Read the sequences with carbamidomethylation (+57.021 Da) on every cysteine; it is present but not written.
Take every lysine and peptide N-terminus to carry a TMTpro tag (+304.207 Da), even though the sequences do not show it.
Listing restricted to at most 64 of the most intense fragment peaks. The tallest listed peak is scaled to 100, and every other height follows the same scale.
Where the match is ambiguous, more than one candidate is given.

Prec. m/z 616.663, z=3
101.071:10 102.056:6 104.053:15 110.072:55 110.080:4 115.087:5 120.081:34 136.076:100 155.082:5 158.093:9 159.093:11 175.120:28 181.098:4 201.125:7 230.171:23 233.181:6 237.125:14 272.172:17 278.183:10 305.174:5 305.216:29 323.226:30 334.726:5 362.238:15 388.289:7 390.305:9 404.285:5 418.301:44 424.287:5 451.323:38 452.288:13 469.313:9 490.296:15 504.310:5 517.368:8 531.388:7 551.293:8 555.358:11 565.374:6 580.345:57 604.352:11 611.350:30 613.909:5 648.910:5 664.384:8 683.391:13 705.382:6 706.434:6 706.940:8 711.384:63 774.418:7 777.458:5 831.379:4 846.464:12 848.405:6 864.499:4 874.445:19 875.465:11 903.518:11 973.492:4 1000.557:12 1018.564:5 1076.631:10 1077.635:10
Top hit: FQMYVTYCK (confidence 99%)
Formula: C73[13C]14H132N14[15N]4O21S2
Calculated monoisotopic mass: 1846.9607 Da
Matched intensity: 47%
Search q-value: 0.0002
Neutral mass: 1846.967 Da
Residues whose order the peaks leave open: none
Identified fragments:
136.076 → Y immonium
711.384 → b3+
580.345 → b2+
451.323 → y1+
120.081 → F immonium
611.350 → y2+
305.216 → tag ion
874.445 → b4+
104.053 → M immonium
683.391 → a3+
452.288 → b1+
875.465 → y4+
101.071 → Q immonium
774.418 → y3+
201.125 → internal VT
424.287 → a1+

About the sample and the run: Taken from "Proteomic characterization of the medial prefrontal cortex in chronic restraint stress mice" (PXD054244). Species sampled: Mus musculus. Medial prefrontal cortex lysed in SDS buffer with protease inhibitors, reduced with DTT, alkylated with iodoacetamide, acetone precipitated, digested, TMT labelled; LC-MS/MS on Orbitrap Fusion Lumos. Sample details: material: medial prefrontal cortex. The proteins had been digested by trypsin. Source instrument: Orbitrap Fusion Lumos.